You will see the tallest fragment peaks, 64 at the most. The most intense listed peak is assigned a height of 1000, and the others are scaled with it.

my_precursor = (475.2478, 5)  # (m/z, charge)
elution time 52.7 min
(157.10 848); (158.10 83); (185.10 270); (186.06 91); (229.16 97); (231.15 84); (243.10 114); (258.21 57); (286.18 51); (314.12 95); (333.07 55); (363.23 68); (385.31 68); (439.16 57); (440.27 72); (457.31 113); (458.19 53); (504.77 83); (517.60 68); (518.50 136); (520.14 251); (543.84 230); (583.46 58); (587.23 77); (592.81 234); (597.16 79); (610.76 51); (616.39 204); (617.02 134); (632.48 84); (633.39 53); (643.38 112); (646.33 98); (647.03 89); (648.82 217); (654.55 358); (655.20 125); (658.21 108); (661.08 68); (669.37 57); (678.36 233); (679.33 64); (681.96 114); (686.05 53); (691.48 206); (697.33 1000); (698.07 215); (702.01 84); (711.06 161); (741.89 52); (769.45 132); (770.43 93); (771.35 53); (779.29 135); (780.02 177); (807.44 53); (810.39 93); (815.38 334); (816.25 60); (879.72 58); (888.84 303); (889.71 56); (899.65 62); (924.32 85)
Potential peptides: {"AIVGANAFAHESGIHQHGVLSEK": "very high, 99%"}
Modifications: none
Elemental formula: C104H162N32O32
Theoretical neutral mass: 2371.2033 Da
Precursor mass error: -0.3 ppm
Share of listed intensity explained: 53%
Backbone bonds with an ion: 12 of 22
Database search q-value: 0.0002
Source protein: 2-isopropylmalate synthase (leuA, B8I1T7)
Protein's organism: Ruminiclostridium cellulolyticum
Precursor neutral mass: 2371.203 Da
Fragment matches:
(157.10 848) [a2]; (158.10 83) [unassigned]; (185.10 270) [b2]; (186.06 91) [unassigned]; (229.16 97) [unassigned]; (231.15 84) [unassigned]; (243.10 114) [unassigned]; (258.21 57) [y2-18]; (286.18 51) [unassigned]; (314.12 95) [unassigned]; (333.07 55) [unassigned]; (363.23 68) [y3]; (385.31 68) [y7(2+)]; (439.16 57) [unassigned]; (440.27 72) [unassigned]; (457.31 113) [unassigned]; (458.19 53) [unassigned]; (504.77 83) [unassigned]; (517.60 68) [unassigned]; (518.50 136) [unassigned]; (520.14 251) [y14(3+)]; (543.84 230) [y15(3+)]; (583.46 58) [unassigned]; (587.23 77) [unassigned]; (592.81 234) [y16(3+)]; (597.16 79) [b7]; (610.76 51) [unassigned]; (616.39 204) [unassigned]; (617.02 134) [unassigned]; (632.48 84) [y6]; (633.39 53) [unassigned]; (643.38 112) [unassigned]; (646.33 98) [y12(2+)]; (647.03 89) [unassigned]; (648.82 217) [unassigned]; (654.55 358) [y18(3+)]; (655.20 125) [unassigned]; (658.21 108) [unassigned]; (661.08 68) [unassigned]; (669.37 57) [unassigned]; (678.36 233) [unassigned]; (679.33 64) [unassigned]; (681.96 114) [unassigned]; (686.05 53) [unassigned]; (691.48 206) [unassigned]; (697.33 1000) [y20(3+)]; (698.07 215) [unassigned]; (702.01 84) [y13-18(2+)]; (711.06 161) [y13(2+)]; (741.89 52) [unassigned]; (769.45 132) [y7]; (770.43 93) [unassigned]; (771.35 53) [unassigned]; (779.29 135) [y14(2+)]; (780.02 177) [unassigned]; (807.44 53) [unassigned]; (810.39 93) [unassigned]; (815.38 334) [b9 or y15(2+)]; (816.25 60) [unassigned]; (879.72 58) [unassigned]; (888.84 303) [y16(2+)]; (889.71 56) [unassigned]; (899.65 62) [b18(2+)]; (924.32 85) [unassigned]

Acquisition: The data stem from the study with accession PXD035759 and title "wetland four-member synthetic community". Sample conditions: organism: Ruminiclostridium cellulolyticum + Desulfovibrio vulgaris + Methanospirillum hungatei + Methanosaeta concilii; strain: H10 + Hildenborough + JF-1 + GP6; material: cells (quad-culture cell pellet); medium: modified VM medium with 10 g/L cellulose. Proteins were digested with trypsin. MS instrument: LTQ Orbitrap Elite | fragmentation: HCD. MS2 resolution: low (0.5 m/z tolerance).